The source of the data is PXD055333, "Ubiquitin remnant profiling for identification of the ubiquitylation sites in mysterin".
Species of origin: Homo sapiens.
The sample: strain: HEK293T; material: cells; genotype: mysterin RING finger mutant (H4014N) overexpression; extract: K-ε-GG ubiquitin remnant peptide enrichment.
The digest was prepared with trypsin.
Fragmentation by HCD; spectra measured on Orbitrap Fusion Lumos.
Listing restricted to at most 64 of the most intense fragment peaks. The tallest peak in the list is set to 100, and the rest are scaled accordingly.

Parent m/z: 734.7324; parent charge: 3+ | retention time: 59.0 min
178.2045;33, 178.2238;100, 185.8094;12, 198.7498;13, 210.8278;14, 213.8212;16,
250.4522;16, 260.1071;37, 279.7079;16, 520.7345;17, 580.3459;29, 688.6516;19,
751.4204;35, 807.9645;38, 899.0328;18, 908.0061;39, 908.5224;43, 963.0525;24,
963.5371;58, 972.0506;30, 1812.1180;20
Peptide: VC[Carbamidomethyl]QSLINLDGKLHQHVVK[GG] [75%] / VC[Carbamidomethyl]QSLINLDGK[GG]LHQHVVK [10%]
Source protein: Type 2 phosphatidylinositol 4,5-bisphosphate 4-phosphatase (PIP4P2, Q8N4L2)
Species: Homo sapiens
Precursor neutral mass: 2201.175 Da
Marked peaks for the leading candidate:
178.2045;33 "none", 178.2238;100 "none", 185.8094;12 "none", 198.7498;13 "none", 210.8278;14 "none", 213.8212;16 "none",
250.4522;16 "none", 260.1071;37 "b2", 279.7079;16 "none", 520.7345;17 "none", 580.3459;29 "y9++", 688.6516;19 "none",
751.4204;35 "y12++", 807.9645;38 "y13++", 899.0328;18 "y15-H2O++", 908.0061;39 "y15++", 908.5224;43 "none", 963.0525;24 "y16-H2O++",
963.5371;58 "y16-NH3++", 972.0506;30 "y16++", 1812.1180;20 "none"